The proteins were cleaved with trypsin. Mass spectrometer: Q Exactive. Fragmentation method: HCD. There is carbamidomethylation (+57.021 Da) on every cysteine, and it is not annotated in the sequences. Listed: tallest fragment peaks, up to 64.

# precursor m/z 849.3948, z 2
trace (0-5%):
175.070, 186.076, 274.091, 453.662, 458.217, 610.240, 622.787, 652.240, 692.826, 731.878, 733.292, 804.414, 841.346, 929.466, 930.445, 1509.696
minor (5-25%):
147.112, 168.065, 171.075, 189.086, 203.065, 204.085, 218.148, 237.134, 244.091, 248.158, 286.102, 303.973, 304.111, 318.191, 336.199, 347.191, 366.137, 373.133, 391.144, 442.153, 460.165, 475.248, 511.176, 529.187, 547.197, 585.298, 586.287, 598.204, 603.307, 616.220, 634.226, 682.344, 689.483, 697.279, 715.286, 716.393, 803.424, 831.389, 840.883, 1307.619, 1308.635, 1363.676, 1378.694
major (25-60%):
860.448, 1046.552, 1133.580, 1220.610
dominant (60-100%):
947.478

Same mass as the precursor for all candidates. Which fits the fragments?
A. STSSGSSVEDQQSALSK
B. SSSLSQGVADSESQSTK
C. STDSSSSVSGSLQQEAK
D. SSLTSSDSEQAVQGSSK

C, STDSSSSVSGSLQQEAK.

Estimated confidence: 0.99
Marked peaks:
y1 147.112
b2-H2O 171.075
internal-SS 175.070
b2 189.086
internal-DS 203.065
y2 218.148
b3-H2O 286.102
b3 304.111
y3 347.191
b4-H2O 373.133
b4 391.144
y4-NH3 458.217
b5-H2O 460.165
y4 475.248
b6-H2O 547.197
y5-H2O 585.298
y5-NH3 586.287
y5 603.307
b7-H2O 634.226
b7 652.240
y6 716.393
b8-H2O 733.292
y7 803.424
prec-NH3++ 840.883
y8 860.448
y9-H2O 929.466
y9-NH3 930.445
y9 947.478
y10 1046.552
y11 1133.580
y12 1220.610
y13 1307.619
y15 1509.696